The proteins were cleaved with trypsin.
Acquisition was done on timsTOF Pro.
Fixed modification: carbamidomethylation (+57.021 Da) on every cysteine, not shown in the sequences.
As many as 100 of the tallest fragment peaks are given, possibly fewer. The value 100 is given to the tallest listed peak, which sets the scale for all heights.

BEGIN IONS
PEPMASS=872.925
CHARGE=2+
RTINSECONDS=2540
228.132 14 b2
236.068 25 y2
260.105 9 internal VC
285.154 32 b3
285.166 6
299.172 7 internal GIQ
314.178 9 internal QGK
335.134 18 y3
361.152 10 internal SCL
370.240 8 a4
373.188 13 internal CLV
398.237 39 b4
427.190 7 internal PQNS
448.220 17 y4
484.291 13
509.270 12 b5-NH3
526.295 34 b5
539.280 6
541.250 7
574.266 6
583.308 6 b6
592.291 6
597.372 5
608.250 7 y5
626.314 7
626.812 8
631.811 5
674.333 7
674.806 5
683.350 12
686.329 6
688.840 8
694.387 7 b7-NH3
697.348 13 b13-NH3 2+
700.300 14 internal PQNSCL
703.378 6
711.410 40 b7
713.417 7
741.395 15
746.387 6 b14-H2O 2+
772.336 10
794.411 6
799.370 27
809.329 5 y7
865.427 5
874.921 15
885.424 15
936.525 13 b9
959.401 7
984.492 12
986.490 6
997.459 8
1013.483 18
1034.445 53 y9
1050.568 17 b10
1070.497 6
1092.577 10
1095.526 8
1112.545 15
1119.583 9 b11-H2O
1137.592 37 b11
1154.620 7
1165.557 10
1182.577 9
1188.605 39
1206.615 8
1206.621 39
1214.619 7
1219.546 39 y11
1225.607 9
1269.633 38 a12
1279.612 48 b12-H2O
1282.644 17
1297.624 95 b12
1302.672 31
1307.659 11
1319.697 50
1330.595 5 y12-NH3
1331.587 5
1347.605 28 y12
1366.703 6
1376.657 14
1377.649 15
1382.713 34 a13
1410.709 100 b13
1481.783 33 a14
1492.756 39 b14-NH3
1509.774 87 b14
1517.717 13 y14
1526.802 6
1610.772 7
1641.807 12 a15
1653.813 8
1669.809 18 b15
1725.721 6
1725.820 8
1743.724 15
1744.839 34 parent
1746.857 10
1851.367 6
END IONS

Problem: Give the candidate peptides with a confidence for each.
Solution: NLGIQGKPQNSCLVCG, near certain

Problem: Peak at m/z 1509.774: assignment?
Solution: m/z 1509.774 represents b14, namely the first 14 residues (NLGIQGKPQNSCLV), charge 1+.

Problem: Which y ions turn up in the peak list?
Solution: y2, y3, y4, y5, y7, y9, y11, y12 and y14.